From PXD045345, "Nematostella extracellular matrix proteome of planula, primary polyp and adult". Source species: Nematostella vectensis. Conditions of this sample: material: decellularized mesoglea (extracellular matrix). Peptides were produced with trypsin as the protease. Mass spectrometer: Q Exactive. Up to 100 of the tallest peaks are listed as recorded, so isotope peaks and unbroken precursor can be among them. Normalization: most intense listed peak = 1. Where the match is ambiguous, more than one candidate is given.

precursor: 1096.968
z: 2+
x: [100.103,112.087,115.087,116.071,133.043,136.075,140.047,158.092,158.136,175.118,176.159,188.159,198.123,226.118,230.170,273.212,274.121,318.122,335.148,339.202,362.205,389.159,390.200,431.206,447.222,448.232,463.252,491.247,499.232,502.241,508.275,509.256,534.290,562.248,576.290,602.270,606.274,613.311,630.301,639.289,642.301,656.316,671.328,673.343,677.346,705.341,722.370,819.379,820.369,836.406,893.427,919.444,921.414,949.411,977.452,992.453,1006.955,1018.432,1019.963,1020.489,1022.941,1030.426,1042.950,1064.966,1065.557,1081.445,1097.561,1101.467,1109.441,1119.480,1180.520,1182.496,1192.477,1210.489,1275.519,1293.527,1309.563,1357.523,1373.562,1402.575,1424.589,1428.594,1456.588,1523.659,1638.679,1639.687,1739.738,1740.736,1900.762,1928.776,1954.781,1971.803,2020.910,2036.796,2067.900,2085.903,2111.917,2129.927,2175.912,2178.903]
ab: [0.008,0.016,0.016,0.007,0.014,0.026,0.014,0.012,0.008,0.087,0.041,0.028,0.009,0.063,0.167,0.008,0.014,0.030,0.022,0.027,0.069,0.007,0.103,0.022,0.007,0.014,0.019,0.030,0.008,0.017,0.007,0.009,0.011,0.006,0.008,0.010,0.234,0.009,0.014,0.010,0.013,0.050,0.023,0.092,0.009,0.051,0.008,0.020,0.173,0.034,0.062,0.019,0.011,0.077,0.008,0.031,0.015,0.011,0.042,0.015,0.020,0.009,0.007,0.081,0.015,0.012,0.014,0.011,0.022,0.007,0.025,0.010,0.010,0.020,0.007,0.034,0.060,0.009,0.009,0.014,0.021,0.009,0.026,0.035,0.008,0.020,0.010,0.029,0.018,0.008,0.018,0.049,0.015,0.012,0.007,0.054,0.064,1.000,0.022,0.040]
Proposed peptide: [+229.1629]-C[+57.0215]TDVDEC[+57.0215]TM[+15.9949]YPQLC[+57.0215]R (very high)
Calculated mass: 2191.9209 Da
Matched intensity: 48%
Bond coverage: 14 of 14
Source protein: Uncharacterized protein (NEMVEDRAFT_v1g224395, A7TA59)
Protein positions: 15-29
Stretches of unproven order: none
Peak identities:
y1 175.118
y2 335.148
y3 448.232
y4 576.290
y5 673.343
y6 836.406
y10 1373.562
b1 390.200
b2 491.247
b3 606.274
b4 705.341
b5 820.369
b6 949.411
b7 1109.441
b8 1210.489
b9 1357.523
y1-17 158.092
y2-17 318.122
y3-17 431.206
y5-17 656.316
y6-17 819.379
y7-64 919.444
y8-64 1020.489
y9-64 1180.520
y10-64 1309.563
y11-64 1424.589
y12-64 1523.659
y13-64 1638.679
y14-64 1739.738
b8-18 1192.477
b9-64 1293.527
b10-64 1456.588
a1 362.205
a2 463.252
a4 677.346
a6 921.414
a7 1081.445
a8 1182.496
precursor-64(2+) 1064.966
PQL internal 339.202
PQLC[+57.0215] internal 499.232
R-17 immonium 112.087
C(cam) immonium 133.043
Y immonium 136.075
whole tag 230.170